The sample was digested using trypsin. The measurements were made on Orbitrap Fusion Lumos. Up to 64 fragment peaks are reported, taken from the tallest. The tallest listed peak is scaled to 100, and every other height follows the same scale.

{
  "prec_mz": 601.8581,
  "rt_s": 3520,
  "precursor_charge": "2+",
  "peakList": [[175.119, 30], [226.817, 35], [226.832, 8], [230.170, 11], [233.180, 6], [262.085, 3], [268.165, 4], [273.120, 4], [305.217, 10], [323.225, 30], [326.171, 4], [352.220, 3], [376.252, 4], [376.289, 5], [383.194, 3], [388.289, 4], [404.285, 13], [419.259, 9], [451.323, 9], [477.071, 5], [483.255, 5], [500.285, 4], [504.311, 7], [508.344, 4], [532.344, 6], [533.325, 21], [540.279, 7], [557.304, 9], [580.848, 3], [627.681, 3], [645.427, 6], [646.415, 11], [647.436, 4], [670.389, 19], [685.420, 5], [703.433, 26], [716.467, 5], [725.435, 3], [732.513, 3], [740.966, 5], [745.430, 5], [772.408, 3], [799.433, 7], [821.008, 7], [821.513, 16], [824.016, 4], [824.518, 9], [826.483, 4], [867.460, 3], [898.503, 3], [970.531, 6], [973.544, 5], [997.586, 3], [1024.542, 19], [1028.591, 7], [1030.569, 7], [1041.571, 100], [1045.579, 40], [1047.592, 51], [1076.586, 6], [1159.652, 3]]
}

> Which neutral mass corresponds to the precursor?
The calculation (m/z − 1.00728) × 2 returns 1201.702 Da.

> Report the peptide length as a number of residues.
8 residues long.

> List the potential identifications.
[TMTpro]-VEIGPIDR
ID confidence: very high, 98%
Alternatives: none

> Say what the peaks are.
175.119 -> y1+ | 268.165 -> int. IGP | 273.120 -> y2-NH3+ | 305.217 -> tag ion | 326.171 -> int. PID | 376.289 -> a1+ | 383.194 -> int. GPID | 404.285 -> b1+ | 483.255 -> y4-NH3+ | 500.285 -> y4+ | 533.325 -> b2+ | 540.279 -> y5-NH3+ | 557.304 -> y5+ | 646.415 -> b3+ | 670.389 -> y6+ | 685.420 -> b4-H2O+ | 703.433 -> b4+ | 799.433 -> y7+ | 1028.591 -> b7+

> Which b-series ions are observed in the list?
b1, b2, b3, b4 and b7.

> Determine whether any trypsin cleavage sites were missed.
Missed sites: 0.

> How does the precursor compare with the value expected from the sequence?
m/z (calc) = 601.8568; error = +2.1 ppm.

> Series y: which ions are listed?
y1, y4, y5, y6 and y7.